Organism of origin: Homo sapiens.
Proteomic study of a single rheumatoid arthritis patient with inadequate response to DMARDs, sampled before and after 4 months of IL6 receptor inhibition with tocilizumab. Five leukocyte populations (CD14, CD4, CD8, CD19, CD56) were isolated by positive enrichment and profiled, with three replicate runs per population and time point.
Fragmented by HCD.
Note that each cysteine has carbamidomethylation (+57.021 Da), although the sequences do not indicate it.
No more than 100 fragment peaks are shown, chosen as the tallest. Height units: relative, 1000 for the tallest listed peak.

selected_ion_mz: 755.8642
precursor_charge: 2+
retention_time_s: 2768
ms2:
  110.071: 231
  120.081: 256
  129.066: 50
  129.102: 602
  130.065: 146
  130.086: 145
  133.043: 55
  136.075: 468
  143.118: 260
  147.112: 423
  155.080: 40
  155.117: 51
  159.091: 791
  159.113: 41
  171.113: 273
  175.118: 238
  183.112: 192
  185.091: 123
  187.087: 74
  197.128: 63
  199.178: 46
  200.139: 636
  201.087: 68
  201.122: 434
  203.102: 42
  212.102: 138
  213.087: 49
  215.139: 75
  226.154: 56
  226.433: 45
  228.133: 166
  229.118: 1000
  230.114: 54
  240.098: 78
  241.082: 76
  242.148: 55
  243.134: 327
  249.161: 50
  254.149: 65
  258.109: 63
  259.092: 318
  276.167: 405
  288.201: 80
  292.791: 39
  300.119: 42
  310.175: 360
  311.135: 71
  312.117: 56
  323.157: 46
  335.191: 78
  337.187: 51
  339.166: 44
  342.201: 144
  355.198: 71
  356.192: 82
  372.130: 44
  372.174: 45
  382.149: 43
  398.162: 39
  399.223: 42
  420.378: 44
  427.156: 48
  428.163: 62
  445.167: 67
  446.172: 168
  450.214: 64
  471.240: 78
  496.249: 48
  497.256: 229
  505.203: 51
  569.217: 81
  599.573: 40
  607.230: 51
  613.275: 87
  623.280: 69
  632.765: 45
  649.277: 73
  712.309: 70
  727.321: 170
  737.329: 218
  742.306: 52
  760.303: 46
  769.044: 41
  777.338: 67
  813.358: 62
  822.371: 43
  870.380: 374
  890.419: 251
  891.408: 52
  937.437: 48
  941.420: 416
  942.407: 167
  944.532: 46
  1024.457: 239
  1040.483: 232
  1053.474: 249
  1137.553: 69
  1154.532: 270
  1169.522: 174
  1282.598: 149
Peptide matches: {"VEIEVAGAEYDSTK": 0.99}
Mods: none | Elemental formula: C65H103N15O26 | Mass error: -4.0 ppm | Intensity explained: 35% | Protein match: 1-phosphatidylinositol 4,5-bisphosphate phosphodiesterase gamma-1 (PLCG1, P19174) | Protein positions: 1112-1125 | Protein's organism: Homo sapiens
What each peak is: 129.102 [y1-H2O+] | 130.086 [y1-NH3+] | 136.075 [Imm-Y] | 147.112 [y1+] | 201.122 [a2+] | 228.133 [internal VAG] | 229.118 [b2+] | 240.098 [internal GAE-H2O] | 258.109 [internal GAE] | 335.191 [y3+] | 342.201 [b3+] | 372.174 [internal EIE] | 450.214 [y4+] | 471.240 [b4+] | 613.275 [y5+] | 813.358 [y7+] | 870.380 [y8+] | 941.420 [y9+] | 1040.483 [y10+] | 1169.522 [y11+] | 1282.598 [y12+]